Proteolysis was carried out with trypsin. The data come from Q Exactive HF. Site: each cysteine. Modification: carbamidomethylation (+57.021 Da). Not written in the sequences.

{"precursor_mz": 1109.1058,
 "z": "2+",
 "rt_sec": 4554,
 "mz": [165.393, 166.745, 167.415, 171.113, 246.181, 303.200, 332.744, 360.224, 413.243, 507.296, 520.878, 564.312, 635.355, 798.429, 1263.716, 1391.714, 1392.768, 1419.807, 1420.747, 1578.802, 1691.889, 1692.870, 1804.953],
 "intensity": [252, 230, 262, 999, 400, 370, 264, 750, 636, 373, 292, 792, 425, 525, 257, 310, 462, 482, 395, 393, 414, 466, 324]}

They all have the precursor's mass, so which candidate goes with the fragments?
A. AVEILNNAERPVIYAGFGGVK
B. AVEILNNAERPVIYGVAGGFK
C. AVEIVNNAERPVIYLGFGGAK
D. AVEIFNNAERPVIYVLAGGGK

A (AVEILNNAERPVIYAGFGGVK). The matched b and y ions number 14 for A, 9 for B, 3 for C and 3 for D.

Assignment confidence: secure, 99%
Assigned peaks: 171.113 is b2, 246.181 is y2, 303.200 is y3, 360.224 is y4, 413.243 is b4, 507.296 is y5, 564.312 is y6, 635.355 is y7, 798.429 is y8, 1263.716 is y12, 1392.768 is y13, 1419.807 is b13, 1691.889 is y16, 1804.953 is y17